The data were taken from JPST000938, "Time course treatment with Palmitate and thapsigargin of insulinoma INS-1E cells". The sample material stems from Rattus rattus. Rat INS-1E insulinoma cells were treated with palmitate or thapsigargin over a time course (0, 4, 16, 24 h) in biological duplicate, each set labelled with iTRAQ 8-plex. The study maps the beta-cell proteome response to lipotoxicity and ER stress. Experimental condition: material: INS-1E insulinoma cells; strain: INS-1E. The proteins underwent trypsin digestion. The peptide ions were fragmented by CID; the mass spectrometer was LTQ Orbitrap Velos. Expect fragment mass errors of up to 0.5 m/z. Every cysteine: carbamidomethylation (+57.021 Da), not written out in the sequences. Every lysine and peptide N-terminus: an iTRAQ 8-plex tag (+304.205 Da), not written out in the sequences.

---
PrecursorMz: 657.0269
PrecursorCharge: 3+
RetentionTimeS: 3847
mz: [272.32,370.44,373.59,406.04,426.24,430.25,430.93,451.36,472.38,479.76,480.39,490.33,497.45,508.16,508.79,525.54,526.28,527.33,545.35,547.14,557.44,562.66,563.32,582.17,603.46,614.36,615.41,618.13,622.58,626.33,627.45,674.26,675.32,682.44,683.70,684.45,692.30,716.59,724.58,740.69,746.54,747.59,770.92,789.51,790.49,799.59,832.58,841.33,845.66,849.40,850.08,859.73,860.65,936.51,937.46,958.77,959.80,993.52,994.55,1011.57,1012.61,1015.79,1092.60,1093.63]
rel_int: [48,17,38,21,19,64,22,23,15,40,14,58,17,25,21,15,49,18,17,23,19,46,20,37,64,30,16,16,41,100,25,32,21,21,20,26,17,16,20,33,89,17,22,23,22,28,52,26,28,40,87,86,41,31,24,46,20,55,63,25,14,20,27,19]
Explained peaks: 272.32: y2; 373.59: y3; 430.25: y4; 545.35: y5; 692.30: y6; 1011.57: y9; 562.66: b3; 746.54: b5; 859.73: b6; 958.77: b7; 1015.79: b8; 508.79: b8^2; 582.17: b9^2; 770.92: b12^2; 849.40: b14^2; 789.51: y7-18; 747.59: b5 iso1; 860.65: b6 iso1; 959.80: b7 iso1; 1012.61: y9 iso1
First choice: GISALIVGFDFDGTPR
Confidence in the match: 99%
Alternative assignments: none
Formula: C83[13C]7H141N22[15N]O26
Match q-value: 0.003
Measured neutral mass: 1968.059 Da
Residues the ladder does not order: G1-S3, A4-L5, P15-R16